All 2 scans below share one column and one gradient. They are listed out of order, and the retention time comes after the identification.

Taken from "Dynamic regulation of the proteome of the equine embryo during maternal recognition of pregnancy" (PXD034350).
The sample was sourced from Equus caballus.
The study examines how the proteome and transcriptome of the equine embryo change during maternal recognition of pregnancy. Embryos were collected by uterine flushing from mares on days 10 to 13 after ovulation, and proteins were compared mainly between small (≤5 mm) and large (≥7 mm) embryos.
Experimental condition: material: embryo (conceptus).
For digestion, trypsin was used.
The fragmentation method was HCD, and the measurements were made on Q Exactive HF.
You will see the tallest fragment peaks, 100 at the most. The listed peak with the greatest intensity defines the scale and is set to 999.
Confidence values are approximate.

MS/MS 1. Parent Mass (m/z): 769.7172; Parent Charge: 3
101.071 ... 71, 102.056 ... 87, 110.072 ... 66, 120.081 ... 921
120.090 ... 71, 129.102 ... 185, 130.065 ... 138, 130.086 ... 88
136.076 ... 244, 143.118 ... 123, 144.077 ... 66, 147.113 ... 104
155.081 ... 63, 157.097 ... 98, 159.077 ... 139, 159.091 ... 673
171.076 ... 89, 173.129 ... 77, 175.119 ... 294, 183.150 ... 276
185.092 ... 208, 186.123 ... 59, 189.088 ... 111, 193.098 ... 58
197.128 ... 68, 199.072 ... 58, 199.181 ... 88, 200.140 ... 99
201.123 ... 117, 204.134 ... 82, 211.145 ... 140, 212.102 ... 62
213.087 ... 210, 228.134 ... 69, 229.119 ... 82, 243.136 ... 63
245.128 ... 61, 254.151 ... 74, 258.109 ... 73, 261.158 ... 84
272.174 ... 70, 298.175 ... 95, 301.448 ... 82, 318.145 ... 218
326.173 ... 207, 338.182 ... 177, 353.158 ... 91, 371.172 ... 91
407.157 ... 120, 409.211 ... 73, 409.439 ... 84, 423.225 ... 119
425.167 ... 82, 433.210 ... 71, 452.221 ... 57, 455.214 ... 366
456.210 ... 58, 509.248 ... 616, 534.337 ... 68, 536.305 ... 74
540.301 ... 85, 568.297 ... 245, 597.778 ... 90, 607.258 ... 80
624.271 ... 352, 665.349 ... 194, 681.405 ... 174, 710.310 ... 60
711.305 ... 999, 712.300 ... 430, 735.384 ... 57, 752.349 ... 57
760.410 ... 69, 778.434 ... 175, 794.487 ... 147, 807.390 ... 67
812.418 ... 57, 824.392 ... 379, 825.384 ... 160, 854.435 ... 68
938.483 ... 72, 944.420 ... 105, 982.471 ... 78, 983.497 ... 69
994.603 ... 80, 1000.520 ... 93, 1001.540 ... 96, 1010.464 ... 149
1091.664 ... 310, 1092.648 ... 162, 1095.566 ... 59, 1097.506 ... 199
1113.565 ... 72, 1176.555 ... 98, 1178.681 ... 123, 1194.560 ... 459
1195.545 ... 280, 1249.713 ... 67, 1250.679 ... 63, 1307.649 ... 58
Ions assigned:
| m/z | ion |
|---|---|
| 175.119 | y1 |
| 338.182 | y2 |
| 452.221 | y3 |
| 509.248 | y4 |
| 624.271 | y5 |
| 711.305 | y6 |
| 824.392 | y7 |
| 1010.464 | y8 |
| 1097.506 | y9 |
| 1194.560 | y10 |
| 597.778 | y10^2 |
| 1307.649 | y11 |
| 189.088 | b2 |
| 433.210 | b4 |
| 607.258 | y5-NH3 |
| 1176.555 | y10-H2O |
| 171.076 | b2-H2O |
| 318.145 | b3-H2O |
| 1095.566 | b10-H2O |
| 157.097 | PS-CO internal |
| 173.129 | LS-CO internal |
| 183.150 | PL-CO internal |
| 185.092 | PS internal |
| 201.123 | LS internal |
| 211.145 | PL internal |
| 213.087 | PD internal |
| 229.119 | DL internal |
| 243.136 | LE internal |
| 245.128 | FP internal |
| 298.175 | LPS internal |
| 326.173 | LPD internal |
| 371.172 | PSW internal |
| 423.225 | PLPD internal |
| 455.214 | PDLE internal |
| 536.305 | PLPDL internal |
| 568.297 | PDLEL internal |
| 665.349 | PLPDLE internal |
| 102.056 | imm(E) |
| 120.081 | imm(F) |
| 136.076 | imm(Y) |
| 159.091 | imm(W) |
Candidate: STFPLPDLELPSWLSN(deam)GNYR 99%
RT (min): 49.5

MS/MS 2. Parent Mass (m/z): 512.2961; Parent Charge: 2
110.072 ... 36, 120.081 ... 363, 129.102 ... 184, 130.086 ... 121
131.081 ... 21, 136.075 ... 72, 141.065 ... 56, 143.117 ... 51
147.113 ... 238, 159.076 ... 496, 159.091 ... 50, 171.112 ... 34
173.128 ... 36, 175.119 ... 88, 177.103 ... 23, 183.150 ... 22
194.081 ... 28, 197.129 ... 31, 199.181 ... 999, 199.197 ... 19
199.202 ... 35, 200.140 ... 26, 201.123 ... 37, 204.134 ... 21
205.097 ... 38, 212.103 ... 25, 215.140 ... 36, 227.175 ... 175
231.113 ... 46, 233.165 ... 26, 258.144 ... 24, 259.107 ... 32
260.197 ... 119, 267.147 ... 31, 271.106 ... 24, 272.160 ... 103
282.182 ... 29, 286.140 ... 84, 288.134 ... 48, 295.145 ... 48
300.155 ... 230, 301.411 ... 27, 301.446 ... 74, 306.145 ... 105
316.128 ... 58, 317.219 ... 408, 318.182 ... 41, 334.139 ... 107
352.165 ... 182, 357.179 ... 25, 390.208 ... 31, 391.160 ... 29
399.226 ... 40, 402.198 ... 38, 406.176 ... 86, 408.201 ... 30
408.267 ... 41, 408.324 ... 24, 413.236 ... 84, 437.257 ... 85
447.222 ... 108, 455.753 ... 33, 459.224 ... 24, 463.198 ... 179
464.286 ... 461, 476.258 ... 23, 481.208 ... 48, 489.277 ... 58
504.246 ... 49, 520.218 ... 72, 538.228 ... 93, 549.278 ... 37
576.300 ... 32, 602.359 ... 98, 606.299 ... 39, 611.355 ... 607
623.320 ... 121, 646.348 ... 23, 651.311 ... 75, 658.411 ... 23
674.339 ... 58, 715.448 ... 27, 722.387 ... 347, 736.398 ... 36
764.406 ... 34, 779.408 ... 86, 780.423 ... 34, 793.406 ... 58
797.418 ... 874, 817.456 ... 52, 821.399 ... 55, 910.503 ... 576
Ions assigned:
| m/z | ion |
|---|---|
| 147.113 | y1 |
| 260.197 | y2 |
| 317.219 | y3 |
| 464.286 | y4 |
| 611.355 | y5 |
| 797.418 | y6 |
| 910.503 | y7 |
| 455.753 | y7^2 |
| 227.175 | b2 |
| 413.236 | b3 |
| 129.102 | y1-H2O |
| 130.086 | y1-NH3 |
| 779.408 | y6-H2O |
| 390.208 | y6-H2O^2 |
| 199.181 | a2 |
| 143.117 | GL-CO internal |
| 171.112 | GL internal |
| 177.103 | FG-CO internal |
| 205.097 | FG internal |
| 267.147 | FF-CO internal |
| 272.160 | LE(cam)-CO internal |
| 295.145 | FF internal |
| 300.155 | LE(cam) internal |
| 306.145 | E(cam)F-CO internal |
| 316.128 | E(cam)F-H2O internal |
| 318.182 | FGL internal |
| 334.139 | E(cam)F internal |
| 352.165 | FFG internal |
| 447.222 | LE(cam)F internal |
| 463.198 | E(cam)FF-H2O internal |
| 481.208 | E(cam)FF internal |
| 538.228 | E(cam)FFG internal |
| 120.081 | imm(F) |
Candidate: ILE(cam)FFGLK 90%
RT (min): 41.3